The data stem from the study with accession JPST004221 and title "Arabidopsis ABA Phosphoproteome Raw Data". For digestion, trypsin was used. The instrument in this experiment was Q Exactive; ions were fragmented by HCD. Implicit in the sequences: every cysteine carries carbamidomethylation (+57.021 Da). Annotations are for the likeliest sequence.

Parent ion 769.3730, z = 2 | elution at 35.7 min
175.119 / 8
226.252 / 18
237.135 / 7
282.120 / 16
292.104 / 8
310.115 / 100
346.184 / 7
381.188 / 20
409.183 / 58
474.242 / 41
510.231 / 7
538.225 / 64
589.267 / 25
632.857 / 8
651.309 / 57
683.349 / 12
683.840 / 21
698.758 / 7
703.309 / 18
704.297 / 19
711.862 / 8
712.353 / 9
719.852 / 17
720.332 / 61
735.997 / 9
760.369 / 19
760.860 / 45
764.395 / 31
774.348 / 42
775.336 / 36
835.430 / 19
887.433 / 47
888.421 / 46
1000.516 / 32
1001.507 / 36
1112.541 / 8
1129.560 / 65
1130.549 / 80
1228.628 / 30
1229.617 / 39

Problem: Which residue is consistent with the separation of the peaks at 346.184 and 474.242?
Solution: The distance between the peaks is 128.058, which fits the residue mass of glutamine (Q), 128.059.

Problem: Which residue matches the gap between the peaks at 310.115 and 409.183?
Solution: Spacing 99.068 -> valine (V), residue mass 99.068.

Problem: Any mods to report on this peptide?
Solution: Yes, as follows: deamidation on N1.

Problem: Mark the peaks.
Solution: y1 (175.119), y3 (346.184), y4 (474.242), y5 (589.267), y6 (703.309), y7 (774.348), y8 (887.433), y9 (1000.516), y10 (1129.560), y11 (1228.628), y12(2+) (683.349), y13(2+) (711.862), b3 (310.115), b4 (409.183), b5 (538.225), b6 (651.309), b7 (764.395), b8 (835.430), y10-NH3 (1112.541), b3-H2O (292.104), a3 (282.120), a4 (381.188), a5 (510.231), p-H2O(2+) (760.369), p-NH3(2+) (760.860), internal HV (237.135)

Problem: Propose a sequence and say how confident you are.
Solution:
1) N(+0.98)GHVEIIANDQGNR (very likely)